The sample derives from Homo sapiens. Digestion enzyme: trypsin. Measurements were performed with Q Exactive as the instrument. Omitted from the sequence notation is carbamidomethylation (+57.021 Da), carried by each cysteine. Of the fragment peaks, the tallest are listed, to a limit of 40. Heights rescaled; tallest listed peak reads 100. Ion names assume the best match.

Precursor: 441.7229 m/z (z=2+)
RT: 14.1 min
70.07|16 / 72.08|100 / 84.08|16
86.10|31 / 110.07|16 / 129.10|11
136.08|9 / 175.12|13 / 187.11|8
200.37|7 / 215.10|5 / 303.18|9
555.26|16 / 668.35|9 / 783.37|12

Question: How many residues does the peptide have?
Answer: A total of 7 residues.

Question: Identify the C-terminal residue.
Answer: Arginine (R)

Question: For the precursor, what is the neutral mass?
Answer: Subtract 1.00728 from the m/z and multiply the result by 2: 881.431 Da.

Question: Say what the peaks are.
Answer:
imm. V: 72.08
imm. L/I: 86.10
imm. H: 110.07
y1+: 175.12
a2+: 187.11
b2+: 215.10
y2+: 303.18
y4+: 555.26
y5+: 668.35
y6+: 783.37

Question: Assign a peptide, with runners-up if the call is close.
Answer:
- VDLDHQR, probability 0.99

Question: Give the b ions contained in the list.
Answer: b2.

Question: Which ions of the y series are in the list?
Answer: y1, y2, y4, y5 and y6.

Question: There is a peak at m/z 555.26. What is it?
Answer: The peak at m/z 555.26 is the ion y4+, which here means the last 4 residues (DHQR), charge 1+.